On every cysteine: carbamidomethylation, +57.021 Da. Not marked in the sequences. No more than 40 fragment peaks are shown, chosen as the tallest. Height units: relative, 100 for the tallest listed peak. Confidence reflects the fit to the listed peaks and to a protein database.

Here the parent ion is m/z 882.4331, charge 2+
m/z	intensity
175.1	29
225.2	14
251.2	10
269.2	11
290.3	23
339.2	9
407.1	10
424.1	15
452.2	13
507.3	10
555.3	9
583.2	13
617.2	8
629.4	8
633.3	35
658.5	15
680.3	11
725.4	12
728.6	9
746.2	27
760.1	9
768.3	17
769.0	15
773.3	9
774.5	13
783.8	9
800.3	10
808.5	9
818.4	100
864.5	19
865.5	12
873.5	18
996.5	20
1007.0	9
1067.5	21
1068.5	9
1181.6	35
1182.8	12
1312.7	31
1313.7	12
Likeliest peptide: LNSHMNALHLGSQAN[+0.9840]R
Conf.: very likely
PTMs: deamidation on N15
Chemical formula: C72H118N26O24S
Calculated mass: 1762.8533 Da
Bonds covered: 9 of 15
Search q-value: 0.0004
Precursor neutral mass: 1762.852 Da
Ions assigned:
| m/z | ion |
|---|---|
| 1181.6 | y11+ |
| 633.3 | y6+ |
| 1312.7 | y12+ |
| 175.1 | y1+ |
| 746.2 | y7+ |
| 290.3 | y2+ |
| 1067.5 | y10+ |
| 996.5 | y9+ |
| 864.5 | b8-NH3+ |
| 873.5 | precursor-H2O++ |
| 768.3 | b7+ |
| 424.1 | a4+ |
| 452.2 | b4+ |
| 583.2 | b5+ |
| 865.5 | b8-NH3+ 13C |
| 1182.8 | y11+ 13C |
| 1313.7 | y12+ 13C |
| 725.4 | y13++ |
| 680.3 | b6-NH3+ |
| 1068.5 | y10+ 13C |
| 555.3 | a5+ |

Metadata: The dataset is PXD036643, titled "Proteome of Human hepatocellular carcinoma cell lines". This sample is of Homo sapiens origin. Experimental condition: run type: fraction series; strain: HCCLM3; material: cultured cells; health: hepatocellular carcinoma; medium: DMEM with 10% fetal bovine serum; extract: whole-cell lysate tryptic peptides, high-pH reversed-phase fractionated; fraction: 5. Protease for the digest: trypsin. Tandem mass spectra were obtained on Q Exactive HF by means of HCD fragmentation. Fragment m/z values are accurate only to about 0.5.